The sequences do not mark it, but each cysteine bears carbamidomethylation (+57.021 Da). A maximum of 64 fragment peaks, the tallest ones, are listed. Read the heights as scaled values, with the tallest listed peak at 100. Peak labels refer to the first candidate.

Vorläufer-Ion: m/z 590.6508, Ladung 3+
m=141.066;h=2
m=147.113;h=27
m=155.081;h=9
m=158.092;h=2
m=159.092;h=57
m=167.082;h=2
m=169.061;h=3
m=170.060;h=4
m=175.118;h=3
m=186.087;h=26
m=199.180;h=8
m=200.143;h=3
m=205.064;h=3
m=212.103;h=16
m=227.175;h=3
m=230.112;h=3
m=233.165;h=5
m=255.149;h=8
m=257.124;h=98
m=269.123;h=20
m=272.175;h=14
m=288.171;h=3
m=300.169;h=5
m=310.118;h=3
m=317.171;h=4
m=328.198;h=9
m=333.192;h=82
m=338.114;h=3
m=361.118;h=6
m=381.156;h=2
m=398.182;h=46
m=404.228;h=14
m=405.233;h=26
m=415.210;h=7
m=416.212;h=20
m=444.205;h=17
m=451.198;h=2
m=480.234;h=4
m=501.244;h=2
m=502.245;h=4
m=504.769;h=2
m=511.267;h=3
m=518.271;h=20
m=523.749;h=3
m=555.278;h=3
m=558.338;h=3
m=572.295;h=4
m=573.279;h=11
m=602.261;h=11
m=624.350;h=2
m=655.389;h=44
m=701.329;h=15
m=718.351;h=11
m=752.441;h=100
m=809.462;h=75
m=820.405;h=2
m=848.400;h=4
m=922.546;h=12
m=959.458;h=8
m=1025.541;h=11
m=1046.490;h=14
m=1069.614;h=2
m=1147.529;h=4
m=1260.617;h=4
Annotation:
| m/z | ion |
|---|---|
| 158.092 | y1-NH3 |
| 175.118 | y1 |
| 328.198 | y6++ |
| 361.118 | b3 |
| 405.233 | y8++ |
| 558.338 | y5 |
| 602.261 | b6 |
| 655.389 | y6 |
| 701.329 | b7 |
| 752.441 | y7 |
| 809.462 | y8 |
| 820.405 | a8 |
| 848.400 | b8 |
| 922.546 | y9 |
| 1069.614 | y10 |
Best match: CAQ(+0.98)AGLVFIGPPAQAIR [strong]
Molecular formula: C79H128N22O22S
Calculated mass: 1768.9294 Da
Error: +0.6 ppm
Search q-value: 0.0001
Source protein: Methylcrotonoyl-CoA carboxylase subunit alpha, mitochondrial (mccc-1, O45430)
Residues: 112-128

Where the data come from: The sample material stems from Caenorhabditis elegans. Sample details: material: whole worm lysate, RNA bait pulldown; time: gravid adult; medium: NGM plates with E. coli HB101. The digest was prepared with trypsin. Source instrument: Q Exactive. The software merged each recognised isotope cluster into one peak at charge 1.